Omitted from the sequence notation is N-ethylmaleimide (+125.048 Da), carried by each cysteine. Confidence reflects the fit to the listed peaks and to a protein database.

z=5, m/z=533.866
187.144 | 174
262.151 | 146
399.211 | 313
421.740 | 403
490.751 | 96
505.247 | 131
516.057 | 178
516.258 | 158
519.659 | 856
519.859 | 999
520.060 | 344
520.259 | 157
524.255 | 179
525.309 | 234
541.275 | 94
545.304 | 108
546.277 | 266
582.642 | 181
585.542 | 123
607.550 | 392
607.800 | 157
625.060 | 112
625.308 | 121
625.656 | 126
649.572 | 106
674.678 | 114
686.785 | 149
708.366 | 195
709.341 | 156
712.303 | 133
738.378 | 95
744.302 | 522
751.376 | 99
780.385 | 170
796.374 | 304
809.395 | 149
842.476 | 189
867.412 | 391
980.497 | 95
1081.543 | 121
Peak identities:
262.151  y2
399.211  y3
490.751  y8++
519.659  y23^5
519.859  y23^5 M+1
520.060  y23^5 M+2
520.259  y23^5 M+3
541.275  y9++
546.277  y4
582.642  y15+++
625.656  y16+++
674.678  y17+++
708.366  y18+++
709.341  y5
751.376  y19+++
780.385  y20+++
796.374  y6
809.395  y21+++
867.412  y7
980.497  y8
1081.543  y9
Proposed sequence: APASSETFEHDGKKVTIASYFHSR (almost certain)
Modifications: none | Monoisotopic mass: 2664.2932 Da | Precursor neutral mass: 2664.294 Da | Order not fixed by the main ion series: P2-A3, H10-V15, S23-R24

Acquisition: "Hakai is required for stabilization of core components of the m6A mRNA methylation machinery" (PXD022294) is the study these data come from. Source organism: Drosophila melanogaster. Conditions of this sample: strain: S2R+; material: cells; genotype: control knockdown (lacZ dsRNA). enzyme=trypsin. Precursors were fragmented using HCD; instrument: Q Exactive Plus.